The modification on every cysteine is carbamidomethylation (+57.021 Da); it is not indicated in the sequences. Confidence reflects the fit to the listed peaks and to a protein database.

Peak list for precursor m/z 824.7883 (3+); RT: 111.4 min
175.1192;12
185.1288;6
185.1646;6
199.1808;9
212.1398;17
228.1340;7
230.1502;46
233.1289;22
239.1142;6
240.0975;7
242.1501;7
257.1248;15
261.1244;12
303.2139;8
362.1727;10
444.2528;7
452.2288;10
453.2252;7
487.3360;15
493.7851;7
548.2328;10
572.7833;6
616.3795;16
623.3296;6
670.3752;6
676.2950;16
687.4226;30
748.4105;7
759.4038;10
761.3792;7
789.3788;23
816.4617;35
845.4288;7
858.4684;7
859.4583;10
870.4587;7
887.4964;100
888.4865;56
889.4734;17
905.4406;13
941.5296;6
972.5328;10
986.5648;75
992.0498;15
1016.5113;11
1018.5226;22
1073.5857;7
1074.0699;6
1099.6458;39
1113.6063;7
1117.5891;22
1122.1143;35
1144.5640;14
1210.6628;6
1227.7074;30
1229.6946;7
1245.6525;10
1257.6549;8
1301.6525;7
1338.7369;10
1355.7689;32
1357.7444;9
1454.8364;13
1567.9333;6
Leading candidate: TKPYTGEQLVQQLVAEAEALRK (99%)
Theoretical neutral mass: 2471.3384 Da; Precursor mass error: +1.9 ppm; Matched intensity: 73%; Backbone bonds with an ion: 16 of 21; From protein: B3/B4 tRNA-binding domain-containing protein (A0A8R1WIQ6); Protein's organism: Bombyx mori; Measured neutral mass: 2471.343 Da; Residues whose order the peaks leave open: T1-K2, G6-Q8, A19-L20, R21-K22
Annotation: 887.50 y(8), 986.56 y(9), 230.15 b(2), 1099.65 y(10), 816.46 y(7), 1122.11 y(20)++, 1355.77 y(12), 687.42 y(6), 1227.71 y(11), 1018.52 b(9), 1117.59 b(10), 233.13 int. PY-CO, 212.14 b(2)-H2O, 676.30 int. PYTGEQ, 616.38 y(5), 487.34 y(4), 257.12 int. QQ, 992.05 y(18)++, 1454.84 y(13), 905.44 b(8), 261.12 int. PY, 548.23 int. PYTGE, 1245.65 b(11), 1338.74 y(12)-NH3, 362.17 int. PYT, 303.21 y(2), 493.79 y(9)++, 444.25 y(8)++, 453.23 b(8)++, 1113.61 y(20)-NH3++, 748.41 y(20)+++, 228.13 int. VQ, 1073.59 y(19)++, 242.15 int. QL, 623.33 b(11)++, 941.53 y(17)++, 185.13 int. AL, 1567.93 y(14)

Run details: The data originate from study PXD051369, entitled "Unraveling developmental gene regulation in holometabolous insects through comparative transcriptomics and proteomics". The sample analysed here came from Bombyx mori. Cryo-milled whole animals lysed in LDS/DTT, short NuPAGE gel run, in-gel trypsin digestion, C18 StageTips; 50 cm C18 nanoLC, Orbitrap Exploris 480, positive mode, top-20 DDA; MaxQuant LFQ. The sample: material: whole animal; time: egg, freshly laid (white); stage: egg. Digested with trypsin. For these measurements the instrument was Orbitrap Exploris 480 and fragmentation was done by HCD.